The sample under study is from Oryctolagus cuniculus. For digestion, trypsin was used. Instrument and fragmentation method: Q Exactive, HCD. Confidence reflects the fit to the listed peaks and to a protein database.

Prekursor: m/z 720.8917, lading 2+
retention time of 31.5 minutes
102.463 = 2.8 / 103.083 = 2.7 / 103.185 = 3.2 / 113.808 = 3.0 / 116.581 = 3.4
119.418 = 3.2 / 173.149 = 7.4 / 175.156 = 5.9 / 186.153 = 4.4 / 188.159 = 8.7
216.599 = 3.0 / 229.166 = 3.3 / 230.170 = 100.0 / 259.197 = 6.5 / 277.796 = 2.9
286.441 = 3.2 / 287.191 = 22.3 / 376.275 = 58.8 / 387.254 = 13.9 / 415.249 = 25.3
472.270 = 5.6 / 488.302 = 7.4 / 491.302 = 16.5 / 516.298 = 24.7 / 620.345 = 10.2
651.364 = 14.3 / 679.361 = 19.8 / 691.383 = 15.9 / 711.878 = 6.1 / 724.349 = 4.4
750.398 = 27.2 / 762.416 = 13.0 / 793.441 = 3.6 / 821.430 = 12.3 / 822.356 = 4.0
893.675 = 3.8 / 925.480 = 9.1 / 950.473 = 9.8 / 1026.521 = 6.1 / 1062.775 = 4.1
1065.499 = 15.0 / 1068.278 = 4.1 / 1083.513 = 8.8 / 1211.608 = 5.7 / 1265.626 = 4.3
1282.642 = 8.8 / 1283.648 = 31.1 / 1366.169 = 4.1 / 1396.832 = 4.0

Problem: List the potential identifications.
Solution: (tmt)-GQTYAAEDK(tmt)
Certainty: very high

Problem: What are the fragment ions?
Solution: 230.170 is tag ion, 259.197 is a1, 287.191 is b1, 376.275 is y1, 387.254 is a2, 415.249 is b2, 488.302 is a3, 491.302 is y2, 516.298 is b3, 620.345 is y3, 651.364 is a4, 679.361 is b4, 691.383 is y4, 711.878 is precursor-H2O 2+, 750.398 is b5, 762.416 is y5, 793.441 is a6, 821.430 is b6, 925.480 is y6, 950.473 is b7, 1026.521 is y7, 1065.499 is b8